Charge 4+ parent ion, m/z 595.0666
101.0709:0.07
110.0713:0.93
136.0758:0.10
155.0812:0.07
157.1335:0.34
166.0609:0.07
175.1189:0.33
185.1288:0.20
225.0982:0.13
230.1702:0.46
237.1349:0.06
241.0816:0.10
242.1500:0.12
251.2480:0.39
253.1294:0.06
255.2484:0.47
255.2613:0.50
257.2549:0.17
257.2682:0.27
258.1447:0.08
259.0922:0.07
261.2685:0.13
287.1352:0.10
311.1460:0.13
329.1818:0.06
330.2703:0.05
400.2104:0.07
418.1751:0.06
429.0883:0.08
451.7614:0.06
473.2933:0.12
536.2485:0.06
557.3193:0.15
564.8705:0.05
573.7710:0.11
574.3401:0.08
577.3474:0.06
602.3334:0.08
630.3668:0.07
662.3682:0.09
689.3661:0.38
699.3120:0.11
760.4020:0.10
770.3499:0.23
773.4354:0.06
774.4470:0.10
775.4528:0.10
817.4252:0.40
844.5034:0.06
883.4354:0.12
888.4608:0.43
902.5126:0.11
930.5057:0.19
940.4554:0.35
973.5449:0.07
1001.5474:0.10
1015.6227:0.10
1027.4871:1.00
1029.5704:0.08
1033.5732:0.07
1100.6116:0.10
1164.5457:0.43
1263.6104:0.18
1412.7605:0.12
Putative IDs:
* IAGASEK[TMT6plex]DIVHSGLAYTMER [99%]
Modifications: a TMT 6/10/11-plex tag on K7
Chemical formula: C100[13C]4H170N27[15N]O33S
Mass error: +2.6 ppm
Explained intensity: 55%
Bond coverage: 12 of 19
Protein match: Glutamate dehydrogenase (A0A3Q2DEG7)
Residues: 450-469
Protein's organism: Cyprinodon variegatus
Measured neutral mass: 2376.237 Da
Order not fixed by the main ion series: I1-A2, A4-D8, T17-E19
Peak assignments:
y1 175.1189
y4 536.2485
y5 699.3120
y6 770.3499
y7 883.4354
y8 940.4554
y9 1027.4871
y10 1164.5457
y11 1263.6104
b2 185.1288
b3 242.1500
b8 1001.5474
y2-NH3 287.1352
y3-NH3 418.1751
y10-H2O²⁺ 573.7710
a2 157.1335
a8 973.5449
internal HS 225.0982
internal VH 237.1349
internal SGL 258.1447
internal SGLA 329.1818
internal K[TMT6plex]D 473.2933
internal SEK[TMT6plex] 574.3401
internal EK[TMT6plex]D 602.3334
internal SEK[TMT6plex]D 689.3661
immonium H 110.0713
immonium Y 136.0758
tag ion 230.1702

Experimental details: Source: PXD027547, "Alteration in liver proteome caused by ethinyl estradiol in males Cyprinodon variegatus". The sample comes from Cyprinodon variegatus. The sample: run type: fraction series; material: liver; sex: male; TMT mix: 5 ethinyl estradiol 100 ng/L pools and 5 solvent control (DMSO) pools; time: 7 days exposure. The digestion used trypsin. The experiment used LTQ Orbitrap Elite as its mass spectrometer.